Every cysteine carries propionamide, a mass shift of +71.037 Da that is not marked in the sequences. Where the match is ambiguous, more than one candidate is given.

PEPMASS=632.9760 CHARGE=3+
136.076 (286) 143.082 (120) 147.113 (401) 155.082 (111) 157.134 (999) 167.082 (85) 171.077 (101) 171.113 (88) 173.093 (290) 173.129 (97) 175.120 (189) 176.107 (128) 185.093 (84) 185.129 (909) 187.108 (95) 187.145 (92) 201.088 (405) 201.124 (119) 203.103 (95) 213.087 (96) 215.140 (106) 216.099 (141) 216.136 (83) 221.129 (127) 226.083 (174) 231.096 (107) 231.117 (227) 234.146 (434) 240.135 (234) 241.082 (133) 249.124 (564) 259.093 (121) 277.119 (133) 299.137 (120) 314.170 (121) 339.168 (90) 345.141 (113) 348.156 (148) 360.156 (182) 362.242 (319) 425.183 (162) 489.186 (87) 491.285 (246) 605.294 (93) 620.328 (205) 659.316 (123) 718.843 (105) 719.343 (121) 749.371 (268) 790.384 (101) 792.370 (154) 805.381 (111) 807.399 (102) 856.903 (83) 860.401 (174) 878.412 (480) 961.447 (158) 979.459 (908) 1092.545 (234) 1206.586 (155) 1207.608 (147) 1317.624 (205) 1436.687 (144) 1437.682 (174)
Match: IAEFTT(+27.99)NLTEEEEKSK
Estimated confidence: low, 50%
Competing matches: IAEFT(+27.99)TNLTEEEEKSK (low, 40%)
The site of the modification is ambiguous.
Protein: Myosin-9 (MYH9, P35579) | Position in protein: 1001-1016 | Taxon: Homo sapiens | Observed mass: 1895.906 Da
Fragment ions (top candidate): y1 (147.113), y2 (234.146), y3 (362.242), y4 (491.285), y5 (620.328), y6 (749.371), y7 (878.412), y8 (979.459), y9 (1092.545), y10 (1206.586), y12 (1436.687), y12(2+) (718.843), y13(2+) (792.370), y14(2+) (856.903), b2 (185.129), b3 (314.170), b7 (805.381), y2-H2O (216.136), y7-H2O (860.401), y8-H2O (961.447), y11-H2O (1317.624), y11-H2O(2+) (659.316), a2 (157.134), AE-CO internal (173.093), LT-CO internal (187.145), AE internal (201.088), TT(+27.99)-CO internal (203.103), TT(+27.99)-H2O internal (213.087), LT internal (215.140), FT-CO internal (221.129), TT(+27.99) internal (231.096), EE-H2O internal (241.082), FT internal (249.124), EE internal (259.093), EF internal (277.119), TT(+27.99)N internal (345.141), AEF internal (348.156), TEEE internal (489.186), y12(2+) iso1 (719.343), y12 iso1 (1437.682)

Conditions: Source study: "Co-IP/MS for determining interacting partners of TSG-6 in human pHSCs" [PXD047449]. The specimen is from Homo sapiens. Cleavage enzyme: trypsin. Note that the data were acquired on Orbitrap Fusion with HCD fragmentation.